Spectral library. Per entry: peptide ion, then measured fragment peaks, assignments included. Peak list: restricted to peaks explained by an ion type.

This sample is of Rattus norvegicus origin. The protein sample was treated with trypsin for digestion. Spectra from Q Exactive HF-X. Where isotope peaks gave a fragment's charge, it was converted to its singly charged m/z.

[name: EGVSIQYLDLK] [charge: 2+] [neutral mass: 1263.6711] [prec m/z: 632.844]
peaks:
mass=101.072;height=0.476 <Imm-Q>
mass=102.056;height=0.139 <a1>
mass=129.102;height=0.257 <y1-H2O>
mass=130.085;height=0.148 <y1-NH3>
mass=136.076;height=1.000 <Imm-Y>
mass=147.113;height=0.270 <y1>
mass=169.060;height=0.111 <b2-H2O>
mass=187.072;height=0.235 <b2>
mass=260.196;height=0.201 <y2>
mass=268.133;height=0.061 <b3-H2O>
mass=355.160;height=0.108 <b4-H2O>
mass=375.225;height=0.144 <y3>
mass=392.182;height=0.061 <int(YLD)>
mass=488.303;height=0.077 <y4>
mass=762.400;height=0.150 <y6-NH3>
mass=777.376;height=0.311 <b7>
mass=979.541;height=0.177 <y8>
Confidence: 99%

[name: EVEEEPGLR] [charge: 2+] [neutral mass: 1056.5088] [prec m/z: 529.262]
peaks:
mass=102.056;height=0.395 <a1>
mass=112.088;height=0.029 <Imm-R-NH3>
mass=155.083;height=0.035 <int(PG)>
mass=158.092;height=0.045 <y1-NH3>
mass=175.119;height=0.263 <y1>
mass=201.123;height=0.595 <a2>
mass=211.108;height=0.178 <b2-H2O>
mass=221.642;height=0.121 <y4^2+>
mass=229.118;height=0.097 <b2>
mass=231.097;height=0.036 <int(EE-CO)>
mass=241.082;height=0.219 <int(EE-H2O)>
mass=259.092;height=0.189 <int(EE)>
mass=268.165;height=0.026 <int(PGL)>
mass=340.151;height=0.086 <b3-H2O>
mass=345.225;height=0.090 <y3>
mass=425.251;height=0.142 <y4-NH3>
mass=442.278;height=1.000 <y4>
mass=553.310;height=0.097 <y5-H2O>
mass=571.320;height=0.232 <y5>
mass=700.362;height=0.269 <y6>
mass=811.395;height=0.160 <y7-H2O>
mass=829.406;height=0.443 <y7>
Confidence: 99%

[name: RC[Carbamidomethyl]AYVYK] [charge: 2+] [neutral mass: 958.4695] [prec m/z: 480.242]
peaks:
mass=129.102;height=0.733 <y1-H2O>
mass=130.086;height=0.541 <y1-NH3>
mass=136.076;height=1.000 <Imm-Y>
mass=147.113;height=0.625 <y1>
mass=310.177;height=0.179 <y2>
mass=388.176;height=0.116 <b3>
mass=523.245;height=0.064 <a4>
mass=551.240;height=0.316 <b4>
mass=622.316;height=0.356 <a5>
mass=650.312;height=0.411 <b5>
Confidence: 95%

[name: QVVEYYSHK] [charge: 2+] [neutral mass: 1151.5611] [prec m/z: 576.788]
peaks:
mass=101.071;height=0.074 <a1>
mass=102.055;height=0.060 <Imm-E>
mass=110.072;height=1.000 <Imm-H>
mass=129.102;height=0.359 <y1-H2O>
mass=130.086;height=0.196 <y1-NH3>
mass=136.076;height=0.142 <Imm-Y>
mass=147.113;height=0.300 <y1>
mass=200.140;height=0.327 <a2>
mass=210.124;height=0.141 <b2-H2O>
mass=211.106;height=0.042 <b2-NH3>
mass=225.097;height=0.108 <int(SH)>
mass=228.134;height=0.095 <b2>
mass=229.118;height=0.095 <int(VE)>
mass=284.172;height=0.172 <y2>
mass=309.195;height=0.047 <b3-H2O>
mass=310.178;height=0.068 <b3-NH3>
mass=371.202;height=0.108 <y3>
mass=438.238;height=0.048 <b4-H2O>
mass=456.249;height=0.081 <b4>
mass=534.269;height=0.114 <y4>
mass=601.296;height=0.045 <b5-H2O>
mass=697.328;height=0.164 <y5>
mass=808.363;height=0.081 <y6-H2O>
mass=826.372;height=0.102 <y6>
mass=925.441;height=0.178 <y7>
Confidence: 99%